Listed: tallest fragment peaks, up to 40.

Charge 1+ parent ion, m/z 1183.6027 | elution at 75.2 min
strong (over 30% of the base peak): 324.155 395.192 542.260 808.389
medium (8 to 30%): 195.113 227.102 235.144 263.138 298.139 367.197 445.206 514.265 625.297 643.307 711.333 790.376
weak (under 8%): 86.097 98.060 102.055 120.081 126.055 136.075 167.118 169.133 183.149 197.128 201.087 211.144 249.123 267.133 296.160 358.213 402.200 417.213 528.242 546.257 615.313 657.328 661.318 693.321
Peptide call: VYLPPEAFTF
Reliability: fairly high, 90%
Modified residues: none
Chemical formula: C60H82N10O15
Calculated mass: 1182.5961 Da
Precursor error: -0.6 ppm
Intensity explained: 70%
Protein: DNA (cytosine-5)-methyltransferase 1 (DNMT1, P26358)
Position in protein: 939-948
Organism: Homo sapiens
Neutral mass: 1182.595 Da
Annotation: 86.10 Imm-L/I | 102.06 Imm-E | 120.08 Imm-F | 136.08 Imm-Y | 235.14 a2+ | 249.12 y2-H2O+ | 263.14 b2+ | 267.13 y2+ | 298.14 internal PEA | 324.16 internal PPE | 395.19 internal PPEA | 445.21 internal PEAF | 542.26 internal PPEAF | 546.26 internal PEAFT | 643.31 internal PPEAFT | 693.32 y6-H2O+ | 711.33 y6+ | 790.38 y7-H2O+ | 808.39 y7+

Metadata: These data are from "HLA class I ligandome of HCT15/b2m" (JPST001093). The sample is from Homo sapiens. The workflow contained no protease digestion step. Which instrument? Q Exactive.